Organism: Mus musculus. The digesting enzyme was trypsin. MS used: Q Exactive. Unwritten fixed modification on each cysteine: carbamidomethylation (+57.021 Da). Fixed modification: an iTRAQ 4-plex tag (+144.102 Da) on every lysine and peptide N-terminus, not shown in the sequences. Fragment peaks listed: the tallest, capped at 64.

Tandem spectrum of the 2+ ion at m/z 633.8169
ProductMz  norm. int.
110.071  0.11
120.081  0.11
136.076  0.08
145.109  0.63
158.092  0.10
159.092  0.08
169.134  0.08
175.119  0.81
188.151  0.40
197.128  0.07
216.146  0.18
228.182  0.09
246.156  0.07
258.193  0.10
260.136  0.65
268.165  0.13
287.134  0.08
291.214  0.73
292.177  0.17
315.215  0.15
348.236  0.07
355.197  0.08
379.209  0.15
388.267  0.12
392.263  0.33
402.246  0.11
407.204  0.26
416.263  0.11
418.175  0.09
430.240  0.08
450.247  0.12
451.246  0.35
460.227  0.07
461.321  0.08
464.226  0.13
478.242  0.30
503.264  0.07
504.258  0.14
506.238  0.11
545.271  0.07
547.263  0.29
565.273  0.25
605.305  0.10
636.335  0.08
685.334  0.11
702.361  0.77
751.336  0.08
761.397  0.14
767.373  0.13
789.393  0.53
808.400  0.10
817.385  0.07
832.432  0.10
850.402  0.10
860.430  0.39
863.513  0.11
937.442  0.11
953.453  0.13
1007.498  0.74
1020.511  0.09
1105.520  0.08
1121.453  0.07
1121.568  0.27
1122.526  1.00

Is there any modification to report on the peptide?
Nope.

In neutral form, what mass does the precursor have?
First m/z − 1.00728, then × 2: 1265.619 Da.

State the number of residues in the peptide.
10 residues long.

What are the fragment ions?
175.12 -> y1 +R, 506.24 -> y4 +AME, 605.31 -> y5 +V, 702.36 -> y6 +P, 789.39 -> y7 +S, 860.43 -> y8 +A, 1007.50 -> y9 +F, 504.26 -> y9²⁺, 260.14 -> b1 +D, 407.20 -> b2 +F, 478.24 -> b3 +A, 565.27 -> b4 +S, 761.40 -> b6 +PV, 832.43 -> b7 +A, 158.09 -> y1-NH3, 287.13 -> y2-NH3, 418.18 -> y3-NH3, 685.33 -> y6-NH3, 460.23 -> b3-H2O, 547.26 -> b4-H2O, 379.21 -> a2, 450.25 -> a3, 169.13 -> PV-CO internal, 197.13 -> PV internal, 268.17 -> PVA internal, 355.20 -> ASPV internal, 120.08 -> F immonium, 145.11 -> intact tag

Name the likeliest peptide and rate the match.
DFASPVAMER
Confidence: confident
Also possible: none

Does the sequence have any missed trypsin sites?
None were missed.

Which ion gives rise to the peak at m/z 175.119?
m/z: 175.119 | Ion: y1 | Description: the last residue (R), charge 1+

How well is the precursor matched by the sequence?
Error -0.3 ppm vs. calculated m/z 633.8171.